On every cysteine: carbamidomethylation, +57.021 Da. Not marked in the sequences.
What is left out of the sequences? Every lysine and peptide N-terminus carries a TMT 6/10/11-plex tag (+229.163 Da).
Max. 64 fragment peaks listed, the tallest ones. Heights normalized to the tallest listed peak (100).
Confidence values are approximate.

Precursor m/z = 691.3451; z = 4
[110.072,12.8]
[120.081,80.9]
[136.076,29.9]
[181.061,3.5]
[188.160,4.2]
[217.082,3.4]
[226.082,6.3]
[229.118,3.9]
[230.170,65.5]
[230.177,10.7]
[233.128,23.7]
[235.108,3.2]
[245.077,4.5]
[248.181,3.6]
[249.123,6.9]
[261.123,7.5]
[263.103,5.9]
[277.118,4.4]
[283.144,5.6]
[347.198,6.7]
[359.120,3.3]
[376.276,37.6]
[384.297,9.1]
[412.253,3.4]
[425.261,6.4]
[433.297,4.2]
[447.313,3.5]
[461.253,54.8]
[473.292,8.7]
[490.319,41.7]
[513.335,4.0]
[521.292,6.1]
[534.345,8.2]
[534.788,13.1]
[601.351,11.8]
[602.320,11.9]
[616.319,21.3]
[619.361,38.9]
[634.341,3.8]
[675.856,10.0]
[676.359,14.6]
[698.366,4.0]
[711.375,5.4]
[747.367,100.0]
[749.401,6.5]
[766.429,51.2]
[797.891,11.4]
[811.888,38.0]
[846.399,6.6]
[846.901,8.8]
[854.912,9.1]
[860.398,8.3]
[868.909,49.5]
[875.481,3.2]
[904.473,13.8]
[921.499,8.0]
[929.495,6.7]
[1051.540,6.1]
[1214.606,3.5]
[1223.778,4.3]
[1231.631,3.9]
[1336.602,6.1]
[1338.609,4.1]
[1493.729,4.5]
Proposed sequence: SGYRIDFYFDENPYFENK [high]
Calculated mass: 2761.3430 Da | Explained intensity: 81% | Bonds covered: 12 of 17 | Neutral mass: 2761.351 Da | Order not shown by the fragments: S1-R4, I5-D6, F9-D10
Ions assigned: 120.081 imm F | 136.076 imm Y | 217.082 int. DE-28 | 229.118 int. ID | 230.170 intact tag | 233.128 int. PY-28 | 235.108 int. DF-28 | 245.077 int. DE | 249.123 int. FE-28 | 261.123 int. PY | 263.103 int. DF | 277.118 int. FE | 347.198 b4^2 | 359.120 int. DEN | 376.276 y1 | 461.253 b6^2 | 473.292 y2-17 | 490.319 y2 | 534.788 b7^2 | 601.351 y3-18 | 616.319 b8^2 | 619.361 y3 | 676.359 b4-17 | 747.367 b10^2 | 749.401 y4-17 | 766.429 y4 | 811.888 b11^2 | 860.398 b12-17^2 | 868.909 b12^2 | 904.473 b6-17 | 921.499 b6 | 929.495 y5 | 1051.540 b7-17 | 1214.606 b8-17 | 1231.631 b8 | 1493.729 b10

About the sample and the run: Organism: Homo sapiens. The sample: run type: fraction series; material: cells; fraction: 5. The enzyme used for digestion was trypsin. MS/MS on Q Exactive HF, fragmentation by HCD.